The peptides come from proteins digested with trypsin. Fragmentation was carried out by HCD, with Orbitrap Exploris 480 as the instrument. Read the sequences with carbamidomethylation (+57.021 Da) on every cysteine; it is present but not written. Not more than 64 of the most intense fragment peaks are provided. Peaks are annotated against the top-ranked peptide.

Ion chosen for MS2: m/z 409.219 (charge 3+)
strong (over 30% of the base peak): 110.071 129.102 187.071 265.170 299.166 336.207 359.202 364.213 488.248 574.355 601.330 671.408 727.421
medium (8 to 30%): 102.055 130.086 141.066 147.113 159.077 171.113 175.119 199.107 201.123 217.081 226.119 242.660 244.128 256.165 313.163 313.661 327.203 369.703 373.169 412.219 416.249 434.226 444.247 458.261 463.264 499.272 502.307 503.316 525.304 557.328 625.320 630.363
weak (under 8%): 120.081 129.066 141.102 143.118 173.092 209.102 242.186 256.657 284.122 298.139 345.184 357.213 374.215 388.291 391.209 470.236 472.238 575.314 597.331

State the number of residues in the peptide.
The peptide has 10 residues.

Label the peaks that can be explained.
| m/z | ion |
|---|---|
| 175.12 | y1 +R |
| 359.20 | y3 +PS |
| 488.25 | y4 +E |
| 601.33 | y5 +L |
| 391.21 | b3 +ARY |
| 625.32 | b5 +PH |
| 313.16 | b5^2 |
| 369.70 | b6^2 +L |
| 434.23 | b7^2 +E |
| 470.24 | y4-H2O |
| 102.06 | imm. E |
| 110.07 | imm. H |

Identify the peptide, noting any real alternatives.
ARYPHLEPSR
Confidence: very strong, 99%
Apparently also in the isolation window: IKDTVPADKLK/3 at m/z 409.91, with y1 147.11, b2 242.19, b3 357.21, y3 388.29, b4 458.26, y4 503.32, b5 557.33, y5 574.36, y6 671.41